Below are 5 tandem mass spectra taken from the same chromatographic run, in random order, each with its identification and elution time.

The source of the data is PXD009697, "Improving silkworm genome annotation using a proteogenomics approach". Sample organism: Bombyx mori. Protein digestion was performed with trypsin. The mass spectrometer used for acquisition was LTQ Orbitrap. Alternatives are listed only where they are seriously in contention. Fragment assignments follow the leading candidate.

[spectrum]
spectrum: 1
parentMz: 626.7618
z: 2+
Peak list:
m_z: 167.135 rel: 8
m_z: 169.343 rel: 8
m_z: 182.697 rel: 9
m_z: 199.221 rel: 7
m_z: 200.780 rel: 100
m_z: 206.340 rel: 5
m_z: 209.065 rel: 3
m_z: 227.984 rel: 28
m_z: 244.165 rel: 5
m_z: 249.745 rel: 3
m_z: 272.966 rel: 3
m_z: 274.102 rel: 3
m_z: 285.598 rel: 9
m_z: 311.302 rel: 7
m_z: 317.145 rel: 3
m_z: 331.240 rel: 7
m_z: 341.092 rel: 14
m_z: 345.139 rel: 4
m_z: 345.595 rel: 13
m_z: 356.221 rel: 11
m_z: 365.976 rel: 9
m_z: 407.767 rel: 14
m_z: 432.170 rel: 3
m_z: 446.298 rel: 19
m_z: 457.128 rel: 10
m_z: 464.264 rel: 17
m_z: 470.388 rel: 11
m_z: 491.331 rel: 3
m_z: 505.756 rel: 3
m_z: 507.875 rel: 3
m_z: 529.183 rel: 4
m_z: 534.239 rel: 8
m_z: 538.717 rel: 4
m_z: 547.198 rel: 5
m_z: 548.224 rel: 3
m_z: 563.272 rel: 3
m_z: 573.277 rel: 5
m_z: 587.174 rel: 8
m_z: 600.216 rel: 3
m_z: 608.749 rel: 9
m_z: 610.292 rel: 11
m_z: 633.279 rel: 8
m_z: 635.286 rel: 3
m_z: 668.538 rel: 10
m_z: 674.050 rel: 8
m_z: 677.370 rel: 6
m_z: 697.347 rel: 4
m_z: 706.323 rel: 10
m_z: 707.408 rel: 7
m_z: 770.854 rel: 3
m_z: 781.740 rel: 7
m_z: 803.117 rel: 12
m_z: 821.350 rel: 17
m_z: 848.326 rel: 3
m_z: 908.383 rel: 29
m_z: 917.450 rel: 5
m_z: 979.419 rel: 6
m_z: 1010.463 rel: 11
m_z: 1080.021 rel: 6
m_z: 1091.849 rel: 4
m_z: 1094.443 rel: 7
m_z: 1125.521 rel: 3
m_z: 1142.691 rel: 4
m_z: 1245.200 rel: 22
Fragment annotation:
534.239,y4
635.286,y5 +T
706.323,y6 +A
821.350,y7 +D
908.383,y8 +S
979.419,y9 +A
1094.443,y10 +D
274.102,b3 +ASD
345.139,b4 +A
432.170,b5 +S
547.198,b6 +D
848.326,b9 +ATE
538.717,y10-H2O^2+
529.183,b6-H2O
317.145,a4
Interpretation: ASDASDATEEEK - 99%
Recorded at 15.8 min

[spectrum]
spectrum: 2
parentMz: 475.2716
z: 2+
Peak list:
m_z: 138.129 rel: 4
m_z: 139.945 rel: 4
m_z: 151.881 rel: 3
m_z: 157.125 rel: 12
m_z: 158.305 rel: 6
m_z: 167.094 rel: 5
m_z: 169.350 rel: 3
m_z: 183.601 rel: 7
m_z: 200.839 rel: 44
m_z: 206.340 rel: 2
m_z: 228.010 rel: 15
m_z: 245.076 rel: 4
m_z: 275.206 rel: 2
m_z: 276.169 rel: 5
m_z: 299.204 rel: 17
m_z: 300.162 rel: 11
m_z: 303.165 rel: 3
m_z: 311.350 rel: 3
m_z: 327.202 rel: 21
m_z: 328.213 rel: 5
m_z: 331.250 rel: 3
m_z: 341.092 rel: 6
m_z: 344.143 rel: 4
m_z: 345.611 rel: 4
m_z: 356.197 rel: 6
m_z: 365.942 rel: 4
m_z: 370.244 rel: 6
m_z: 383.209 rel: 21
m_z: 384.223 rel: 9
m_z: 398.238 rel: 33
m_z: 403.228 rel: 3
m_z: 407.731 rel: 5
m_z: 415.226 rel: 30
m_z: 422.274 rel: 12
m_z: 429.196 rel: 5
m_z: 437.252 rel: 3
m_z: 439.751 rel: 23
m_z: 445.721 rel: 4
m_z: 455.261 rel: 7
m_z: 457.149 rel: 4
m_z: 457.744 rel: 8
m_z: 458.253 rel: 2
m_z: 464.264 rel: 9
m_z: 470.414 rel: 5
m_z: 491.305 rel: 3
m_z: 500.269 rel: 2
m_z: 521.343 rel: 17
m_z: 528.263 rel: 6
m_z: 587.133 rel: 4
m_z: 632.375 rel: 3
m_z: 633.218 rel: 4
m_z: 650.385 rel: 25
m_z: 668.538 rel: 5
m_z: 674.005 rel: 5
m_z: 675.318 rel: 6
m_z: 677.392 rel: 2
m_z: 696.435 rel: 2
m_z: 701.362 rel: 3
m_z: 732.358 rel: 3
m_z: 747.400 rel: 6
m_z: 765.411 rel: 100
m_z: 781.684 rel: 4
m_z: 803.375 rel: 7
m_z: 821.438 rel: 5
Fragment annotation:
275.206,y2 +KK
422.274,y3 +F
521.343,y4 +V
650.385,y5 +E
765.411,y6 +D
383.209,y6^2+
439.751,y7^2+ +L
429.196,b4
528.263,b5 +V
632.375,y5-H2O
747.400,y6-H2O
500.269,a5
344.143,internal DEV
Interpretation: ALDEVFKK - 99%
Recorded at 24.5 min

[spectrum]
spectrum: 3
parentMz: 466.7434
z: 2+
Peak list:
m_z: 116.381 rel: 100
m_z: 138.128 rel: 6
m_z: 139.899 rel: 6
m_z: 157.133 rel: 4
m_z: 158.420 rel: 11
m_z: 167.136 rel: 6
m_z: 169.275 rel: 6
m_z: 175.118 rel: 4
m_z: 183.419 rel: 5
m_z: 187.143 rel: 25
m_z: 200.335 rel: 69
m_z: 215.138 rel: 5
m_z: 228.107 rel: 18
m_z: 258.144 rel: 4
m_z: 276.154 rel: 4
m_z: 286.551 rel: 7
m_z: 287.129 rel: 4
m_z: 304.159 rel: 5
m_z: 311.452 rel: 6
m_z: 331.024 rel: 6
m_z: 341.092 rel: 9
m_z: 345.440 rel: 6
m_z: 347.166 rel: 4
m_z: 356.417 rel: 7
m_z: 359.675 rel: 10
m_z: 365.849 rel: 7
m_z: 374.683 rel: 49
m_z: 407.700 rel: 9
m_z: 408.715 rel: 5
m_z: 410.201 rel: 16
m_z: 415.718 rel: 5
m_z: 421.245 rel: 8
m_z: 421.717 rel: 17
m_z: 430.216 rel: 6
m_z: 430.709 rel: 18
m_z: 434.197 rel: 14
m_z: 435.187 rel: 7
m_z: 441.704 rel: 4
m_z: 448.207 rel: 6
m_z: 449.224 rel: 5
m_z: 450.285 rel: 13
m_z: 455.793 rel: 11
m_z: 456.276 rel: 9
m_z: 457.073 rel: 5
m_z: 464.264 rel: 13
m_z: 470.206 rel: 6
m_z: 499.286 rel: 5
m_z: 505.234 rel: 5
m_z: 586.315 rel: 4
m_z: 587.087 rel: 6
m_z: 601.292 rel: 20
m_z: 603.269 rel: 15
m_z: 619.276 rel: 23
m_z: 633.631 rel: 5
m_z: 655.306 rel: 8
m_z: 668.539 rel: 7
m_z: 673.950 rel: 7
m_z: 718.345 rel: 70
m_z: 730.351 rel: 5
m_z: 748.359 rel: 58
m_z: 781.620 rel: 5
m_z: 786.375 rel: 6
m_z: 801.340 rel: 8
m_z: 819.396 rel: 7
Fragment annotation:
175.118,y1 +R
347.166,y3 +GD
434.197,y4 +S
505.234,y5 +A
619.276,y6 +N
718.345,y7 +V
359.675,y7^2+
215.138,b2 +TI
499.286,b5 +VNA
586.315,b6 +S
407.700,y8-NH3^2+
187.143,a2
Interpretation: TIVNASGDR - 99%
Recorded at 18.1 min

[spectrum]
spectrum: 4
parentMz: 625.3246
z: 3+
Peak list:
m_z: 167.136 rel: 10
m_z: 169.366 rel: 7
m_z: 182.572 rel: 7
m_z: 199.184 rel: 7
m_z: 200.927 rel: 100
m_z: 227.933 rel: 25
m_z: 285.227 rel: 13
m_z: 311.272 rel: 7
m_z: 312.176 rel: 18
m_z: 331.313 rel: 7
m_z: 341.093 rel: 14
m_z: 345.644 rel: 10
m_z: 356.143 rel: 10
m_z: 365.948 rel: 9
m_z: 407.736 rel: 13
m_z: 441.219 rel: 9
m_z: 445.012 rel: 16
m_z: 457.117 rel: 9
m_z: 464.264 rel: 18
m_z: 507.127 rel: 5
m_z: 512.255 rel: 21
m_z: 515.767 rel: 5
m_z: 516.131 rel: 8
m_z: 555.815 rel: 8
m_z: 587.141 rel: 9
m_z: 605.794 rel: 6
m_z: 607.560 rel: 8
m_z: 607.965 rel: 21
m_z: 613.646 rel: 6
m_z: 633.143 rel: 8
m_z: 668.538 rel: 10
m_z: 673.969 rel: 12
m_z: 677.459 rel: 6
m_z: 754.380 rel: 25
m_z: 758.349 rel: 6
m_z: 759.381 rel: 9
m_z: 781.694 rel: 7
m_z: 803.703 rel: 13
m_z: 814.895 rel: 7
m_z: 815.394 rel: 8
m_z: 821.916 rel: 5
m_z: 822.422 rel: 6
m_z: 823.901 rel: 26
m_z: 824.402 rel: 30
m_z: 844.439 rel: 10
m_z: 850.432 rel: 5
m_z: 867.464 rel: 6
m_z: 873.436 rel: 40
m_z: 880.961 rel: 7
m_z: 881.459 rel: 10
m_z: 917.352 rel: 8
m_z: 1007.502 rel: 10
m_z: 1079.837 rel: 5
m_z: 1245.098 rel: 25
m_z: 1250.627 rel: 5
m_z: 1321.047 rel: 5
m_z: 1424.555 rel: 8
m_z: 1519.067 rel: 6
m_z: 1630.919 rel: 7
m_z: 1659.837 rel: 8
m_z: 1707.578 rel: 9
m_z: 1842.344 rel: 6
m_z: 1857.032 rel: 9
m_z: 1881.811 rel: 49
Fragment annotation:
312.176,y2 +HR
441.219,y3 +E
512.255,y4 +A
754.380,y6 +EL
867.464,y7 +L
515.767,y8^2+ +Y
759.381,y13^2+
823.901,y14^2+ +E
873.436,y15^2+ +V
844.439,b8
1007.502,b9 +Y
850.432,b15^2+
814.895,y14-H2O^2+
815.394,y14-NH3^2+
824.402,y14^2+ isotope
Interpretation: KVETALSN[Deamidated]YLELAEHR - 95%
Recorded at 39.1 min

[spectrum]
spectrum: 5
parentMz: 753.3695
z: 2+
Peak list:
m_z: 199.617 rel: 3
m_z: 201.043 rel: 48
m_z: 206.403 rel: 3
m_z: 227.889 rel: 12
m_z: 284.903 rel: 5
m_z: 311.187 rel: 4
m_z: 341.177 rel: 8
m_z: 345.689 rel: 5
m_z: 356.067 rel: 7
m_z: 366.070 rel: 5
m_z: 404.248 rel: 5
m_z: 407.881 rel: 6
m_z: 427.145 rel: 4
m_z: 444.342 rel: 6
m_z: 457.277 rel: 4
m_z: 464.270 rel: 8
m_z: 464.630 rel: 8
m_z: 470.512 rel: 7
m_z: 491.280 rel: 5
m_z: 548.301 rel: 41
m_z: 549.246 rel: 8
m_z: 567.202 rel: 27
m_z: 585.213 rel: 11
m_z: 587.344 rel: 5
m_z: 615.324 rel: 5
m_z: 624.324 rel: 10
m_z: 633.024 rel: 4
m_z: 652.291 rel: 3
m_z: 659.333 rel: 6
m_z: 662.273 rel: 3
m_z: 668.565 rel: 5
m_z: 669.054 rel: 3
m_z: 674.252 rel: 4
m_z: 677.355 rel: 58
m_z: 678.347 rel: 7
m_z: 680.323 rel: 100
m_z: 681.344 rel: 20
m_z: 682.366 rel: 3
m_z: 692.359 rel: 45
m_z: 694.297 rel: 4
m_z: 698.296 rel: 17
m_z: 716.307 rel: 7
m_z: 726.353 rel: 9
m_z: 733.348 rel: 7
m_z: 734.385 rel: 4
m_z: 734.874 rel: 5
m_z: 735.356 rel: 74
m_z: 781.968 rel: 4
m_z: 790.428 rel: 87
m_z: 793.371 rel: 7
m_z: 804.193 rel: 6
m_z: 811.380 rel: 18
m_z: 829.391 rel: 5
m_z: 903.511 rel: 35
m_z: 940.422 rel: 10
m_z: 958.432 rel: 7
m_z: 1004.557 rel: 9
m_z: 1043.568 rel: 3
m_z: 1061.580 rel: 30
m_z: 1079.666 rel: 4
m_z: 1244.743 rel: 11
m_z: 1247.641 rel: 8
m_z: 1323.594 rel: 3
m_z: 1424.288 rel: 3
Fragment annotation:
404.248,y4
491.280,y5 +S
548.301,y6 +G
790.428,y8 +IE
903.511,y9 +I
1004.557,y10 +T
1061.580,y11 +G
1247.641,y13 +GQ[Deamidated]
624.324,y13^2+
716.307,b7
829.391,b8 +I
958.432,b9 +E
659.333,y7-H2O
1043.568,y11-H2O
615.324,y13-H2O^2+
427.145,b4-H2O
585.213,b6-H2O
698.296,b7-H2O
811.380,b8-H2O
940.422,b9-H2O
Interpretation: Q[Deamidated]EGQ[Deamidated]GTIIEGSGTVK - 99%
Recorded at 27.6 min